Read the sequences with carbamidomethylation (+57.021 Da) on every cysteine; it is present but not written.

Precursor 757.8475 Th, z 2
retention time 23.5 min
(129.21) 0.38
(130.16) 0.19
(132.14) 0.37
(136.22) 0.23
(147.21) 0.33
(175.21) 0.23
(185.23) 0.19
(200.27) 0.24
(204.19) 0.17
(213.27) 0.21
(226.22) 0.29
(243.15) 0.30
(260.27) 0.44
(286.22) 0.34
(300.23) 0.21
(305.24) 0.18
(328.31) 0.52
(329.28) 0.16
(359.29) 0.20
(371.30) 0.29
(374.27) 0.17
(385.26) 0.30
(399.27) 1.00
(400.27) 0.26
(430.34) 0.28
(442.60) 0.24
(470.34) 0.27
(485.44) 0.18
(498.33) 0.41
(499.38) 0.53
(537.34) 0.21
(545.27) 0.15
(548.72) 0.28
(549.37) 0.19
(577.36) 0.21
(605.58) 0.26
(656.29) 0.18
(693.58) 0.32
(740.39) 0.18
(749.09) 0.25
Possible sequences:
#1 NQSSDW(+3.99)QQYNIK (prob. 85%)
Modified residues: oxidation to kynurenine on W6; Calculated monoisotopic mass: 1513.6797 Da; Intensity explained: 32%; Protein match: Outer-membrane lipoprotein carrier protein (lolA, P61318); Species: Escherichia coli; Precursor neutral mass: 1513.680 Da; Order taken from the database: N1-Q2, S3-Q8
Ions assigned:
129.21	y1-H2O
136.22	Imm-Y
147.21	y1
226.22	b2-NH3
243.15	b2
260.27	y2
374.27	y3
399.27	b4-H2O
537.34	y4
749.09	p-H2O++

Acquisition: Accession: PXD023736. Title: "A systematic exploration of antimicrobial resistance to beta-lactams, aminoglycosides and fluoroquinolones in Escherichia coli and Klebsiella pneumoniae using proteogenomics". The sample was obtained from Escherichia coli. Conditions of this sample: material: cell pellet; medium: Mueller-Hinton II broth; time: overnight culture. Proteins were digested with trypsin. How were the spectra acquired? On Orbitrap Fusion Lumos, using HCD. Expect fragment mass errors of up to 0.5 m/z.